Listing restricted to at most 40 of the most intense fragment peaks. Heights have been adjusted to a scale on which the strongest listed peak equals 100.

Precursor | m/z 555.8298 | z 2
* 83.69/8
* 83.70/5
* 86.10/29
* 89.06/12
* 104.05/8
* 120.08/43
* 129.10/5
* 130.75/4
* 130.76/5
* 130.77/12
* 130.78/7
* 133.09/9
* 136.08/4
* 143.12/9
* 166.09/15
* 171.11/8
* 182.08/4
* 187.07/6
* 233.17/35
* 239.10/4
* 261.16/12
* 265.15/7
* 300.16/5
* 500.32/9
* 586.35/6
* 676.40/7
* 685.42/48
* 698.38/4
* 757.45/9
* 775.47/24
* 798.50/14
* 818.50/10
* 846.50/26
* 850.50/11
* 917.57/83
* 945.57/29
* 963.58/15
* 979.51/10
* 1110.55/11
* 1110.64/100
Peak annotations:
prec: 1110.64
a8: 917.57
imm. F: 120.08
a2: 233.17
b8: 945.57
imm. L/I: 86.10
b7: 846.50
b6: 775.47
y1: 166.09
y8: 963.58
b2: 261.16
y7: 850.50
a7: 818.50
int VA-CO: 143.12
b6-H2O: 757.45
imm. M: 104.05
int VA: 171.11
y2: 265.15
b5: 676.40
Peptide: FLMRKVAVF 0.99
Modified residues: none; Chemical formula: C54H87N13O10S; Theoretical neutral mass: 1109.6420 Da; Mass error: +2.8 ppm; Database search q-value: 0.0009; Taxon: Homo sapiens; Observed mass: 1109.645 Da

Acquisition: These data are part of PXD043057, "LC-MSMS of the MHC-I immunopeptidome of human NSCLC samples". The biological material was derived from Homo sapiens. The sample: material: lung tumor tissue; clinical group: non-small cell lung carcinoma; extract: MHC class I immunoprecipitation (W6/32), eluted peptides. No protease digestion was performed before the peptides were measured. The data come from orbitrap.